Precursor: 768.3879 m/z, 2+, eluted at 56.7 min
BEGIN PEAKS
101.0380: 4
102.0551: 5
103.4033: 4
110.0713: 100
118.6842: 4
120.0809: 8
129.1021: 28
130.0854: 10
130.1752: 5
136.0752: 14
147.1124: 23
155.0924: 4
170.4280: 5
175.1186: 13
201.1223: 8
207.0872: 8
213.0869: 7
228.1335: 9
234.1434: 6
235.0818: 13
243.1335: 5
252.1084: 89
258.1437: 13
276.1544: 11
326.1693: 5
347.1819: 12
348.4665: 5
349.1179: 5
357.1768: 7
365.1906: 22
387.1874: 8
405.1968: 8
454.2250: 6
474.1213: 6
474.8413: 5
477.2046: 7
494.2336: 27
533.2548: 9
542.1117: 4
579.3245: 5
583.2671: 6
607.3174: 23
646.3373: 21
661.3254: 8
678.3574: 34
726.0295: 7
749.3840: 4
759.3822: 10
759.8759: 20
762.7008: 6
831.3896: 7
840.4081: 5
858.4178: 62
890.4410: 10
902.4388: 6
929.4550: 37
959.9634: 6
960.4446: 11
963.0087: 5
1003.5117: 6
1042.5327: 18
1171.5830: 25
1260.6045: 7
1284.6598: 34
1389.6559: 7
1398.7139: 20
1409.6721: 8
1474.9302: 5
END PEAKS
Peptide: HNLELAPDLQEEK
Conf.: near certain
Molecular formula: C66H106N18O24
Theoretical neutral mass: 1534.7627 Da
Precursor mass error: -1.0 ppm
Explained intensity: 82%
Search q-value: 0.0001
Observed mass: 1534.761 Da
Residues the ladder does not order: P7-D8
Interpreted peaks: immonium E (102.0551); immonium H (110.0713); y1-H2O (129.1021); y1-NH3 (130.0854); y1 (147.1124); int. PD (213.0869); int. NL (228.1335); b2-NH3 (235.0818); int. LE (243.1335); b2 (252.1084); y2-H2O (258.1437); y2 (276.1544); int. PDL (326.1693); b3-H2O (347.1819); int. NLE (357.1768); b3 (365.1906); y3-H2O (387.1874); y3 (405.1968); int. PDLQ (454.2250); b4-NH3 (477.2046); b4 (494.2336); y4 (533.2548); a5 (579.3245); int. PDLQE (583.2671); b5 (607.3174); y5 (646.3373); b6-NH3 (661.3254); b6 (678.3574); parent-H2O(2+) (759.3822); parent-NH3(2+) (759.8759); y7-H2O (840.4081); y7 (858.4178); b8 (890.4410); y8 (929.4550); b9 (1003.5117); y9 (1042.5327); y10 (1171.5830); b11 (1260.6045); y11 (1284.6598); b12 (1389.6559); y12 (1398.7139)

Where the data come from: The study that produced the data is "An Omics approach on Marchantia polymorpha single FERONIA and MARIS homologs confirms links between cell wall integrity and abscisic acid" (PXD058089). Source species: Marchantia polymorpha. Experimental condition: run type: fraction series; material: thallus with rhizoids; pooled conditions: Tak-1, Tak-2, Mpfer-1, Mpmri-1; extract: strong cation exchange fractionation; fraction: SCX fraction 7. Cleavage enzyme: trypsin. Precursors were fragmented using HCD; instrument: Q Exactive Plus.